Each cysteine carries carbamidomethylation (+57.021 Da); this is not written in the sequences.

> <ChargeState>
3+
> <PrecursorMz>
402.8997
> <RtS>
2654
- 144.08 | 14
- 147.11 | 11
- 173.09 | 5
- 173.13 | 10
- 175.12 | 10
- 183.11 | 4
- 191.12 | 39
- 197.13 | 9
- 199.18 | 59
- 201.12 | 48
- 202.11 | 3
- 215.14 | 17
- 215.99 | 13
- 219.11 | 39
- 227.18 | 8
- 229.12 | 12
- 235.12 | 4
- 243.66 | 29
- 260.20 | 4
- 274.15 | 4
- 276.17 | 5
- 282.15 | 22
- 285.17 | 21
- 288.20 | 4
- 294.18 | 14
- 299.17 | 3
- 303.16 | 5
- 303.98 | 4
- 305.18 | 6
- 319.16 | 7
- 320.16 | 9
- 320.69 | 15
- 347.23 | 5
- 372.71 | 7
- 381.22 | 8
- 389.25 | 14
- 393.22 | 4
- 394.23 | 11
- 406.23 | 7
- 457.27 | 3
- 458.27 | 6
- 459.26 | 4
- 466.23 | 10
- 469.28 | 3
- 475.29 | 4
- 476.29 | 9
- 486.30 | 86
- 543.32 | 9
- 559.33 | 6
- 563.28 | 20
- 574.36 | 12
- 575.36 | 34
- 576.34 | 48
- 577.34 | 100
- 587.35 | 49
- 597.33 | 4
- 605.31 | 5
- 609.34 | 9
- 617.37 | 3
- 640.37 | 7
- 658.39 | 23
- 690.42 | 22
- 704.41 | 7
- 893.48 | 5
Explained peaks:
- 147.11: y1
- 381.22: y3
- 191.12: y3^2
- 609.34: y5
- 893.48: y8
- 215.14: b2
- 704.41: y6-18
- 197.13: b2-18
Candidate peptides:
- LTVNGIVEPHK	0.90
Monoisotopic mass: 1205.6768 Da; Mass error: +0.4 ppm; Intensity explained: 10%; Bonds covered: 5 of 10; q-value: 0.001; From protein: Importin-11 (IPO11, E1BEW3); Organism: Bos taurus
Probable co-eluting peptide: FATPLTR, charge 2, m/z 403.23; its peaks: y1 175.12, b2 219.11, y2 276.17, b3 320.16, y3 389.25, y4 486.30, y5 587.35, y6 658.39

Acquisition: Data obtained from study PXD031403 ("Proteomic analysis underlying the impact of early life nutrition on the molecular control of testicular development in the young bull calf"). The sample was sourced from Bos taurus. Sample details: material: testes parenchyma. Proteins were subjected to digestion with trypsin. Precursors were fragmented using HCD; instrument: Q Exactive.